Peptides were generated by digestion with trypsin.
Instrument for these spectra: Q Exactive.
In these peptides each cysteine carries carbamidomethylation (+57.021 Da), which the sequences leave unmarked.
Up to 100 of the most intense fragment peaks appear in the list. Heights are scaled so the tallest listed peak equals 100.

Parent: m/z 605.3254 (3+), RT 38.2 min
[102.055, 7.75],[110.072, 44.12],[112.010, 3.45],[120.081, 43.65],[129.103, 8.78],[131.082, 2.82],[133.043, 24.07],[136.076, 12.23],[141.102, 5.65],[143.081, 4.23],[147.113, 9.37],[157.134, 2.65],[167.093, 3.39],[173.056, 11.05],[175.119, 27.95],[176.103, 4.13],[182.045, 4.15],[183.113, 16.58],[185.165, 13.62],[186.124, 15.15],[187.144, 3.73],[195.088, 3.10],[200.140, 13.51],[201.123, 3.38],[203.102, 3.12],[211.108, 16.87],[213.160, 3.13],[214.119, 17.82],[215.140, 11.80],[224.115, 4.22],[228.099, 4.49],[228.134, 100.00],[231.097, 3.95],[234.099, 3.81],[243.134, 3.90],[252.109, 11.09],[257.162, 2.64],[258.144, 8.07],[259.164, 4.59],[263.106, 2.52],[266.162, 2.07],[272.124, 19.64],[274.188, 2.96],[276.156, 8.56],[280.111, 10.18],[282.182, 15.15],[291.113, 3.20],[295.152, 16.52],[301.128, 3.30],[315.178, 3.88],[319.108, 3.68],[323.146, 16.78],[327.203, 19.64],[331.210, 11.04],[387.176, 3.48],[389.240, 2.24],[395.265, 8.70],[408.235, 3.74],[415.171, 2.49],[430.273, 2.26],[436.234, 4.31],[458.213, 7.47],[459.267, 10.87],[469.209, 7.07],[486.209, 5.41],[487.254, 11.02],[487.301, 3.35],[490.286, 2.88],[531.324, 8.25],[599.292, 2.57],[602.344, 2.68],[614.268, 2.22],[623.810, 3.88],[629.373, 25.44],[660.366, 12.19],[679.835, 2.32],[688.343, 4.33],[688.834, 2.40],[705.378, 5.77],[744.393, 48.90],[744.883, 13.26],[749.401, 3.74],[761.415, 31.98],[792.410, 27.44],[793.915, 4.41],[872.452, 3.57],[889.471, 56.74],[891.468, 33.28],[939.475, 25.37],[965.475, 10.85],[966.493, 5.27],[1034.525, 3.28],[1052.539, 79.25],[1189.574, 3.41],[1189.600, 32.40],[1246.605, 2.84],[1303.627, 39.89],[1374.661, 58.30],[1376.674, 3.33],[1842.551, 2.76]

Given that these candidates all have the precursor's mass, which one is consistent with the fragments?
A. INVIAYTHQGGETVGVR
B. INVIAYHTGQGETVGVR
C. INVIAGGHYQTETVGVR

INVIAGGHYQTETVGVR, option C. Match counts for b and y ions: 13 for A, 13 for B and 19 for C.

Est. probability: 0.99
Peak annotations:
m/z 102.06: imm E
m/z 110.07: imm H
m/z 136.08: imm Y
m/z 167.09: int(GH-CO)
m/z 175.12: y1
m/z 183.11: int(TV-H2O)
m/z 185.17: int(VI-CO)
m/z 186.12: int(NV-CO)
m/z 195.09: int(GH)
m/z 200.14: a2
m/z 201.12: int(TV)
m/z 203.10: int(TE-CO)
m/z 211.11: b2-NH3
m/z 213.16: int(VI)
m/z 214.12: int(NV)
m/z 228.13: b2
m/z 231.10: int(TE)
m/z 252.11: int(GGH)
m/z 257.16: y2-NH3
m/z 258.14: int(TVG)
m/z 266.16: y5++
m/z 274.19: y2
m/z 301.13: int(HY)
m/z 323.15: int(AGGH)
m/z 327.20: b3
m/z 331.21: y3
m/z 415.17: int(GGHY)
m/z 430.27: y4
m/z 436.23: y8-H2O++
m/z 486.21: int(GHYQ)
m/z 531.32: y5
m/z 623.81: y11++
m/z 660.37: y6
m/z 744.39: y14++
m/z 761.42: y7
m/z 793.92: y15++
m/z 872.45: y8-NH3
m/z 889.47: y8
m/z 1034.53: y9-H2O
m/z 1052.54: y9
m/z 1189.60: y10
m/z 1246.61: y11
m/z 1303.63: y12
m/z 1374.66: y13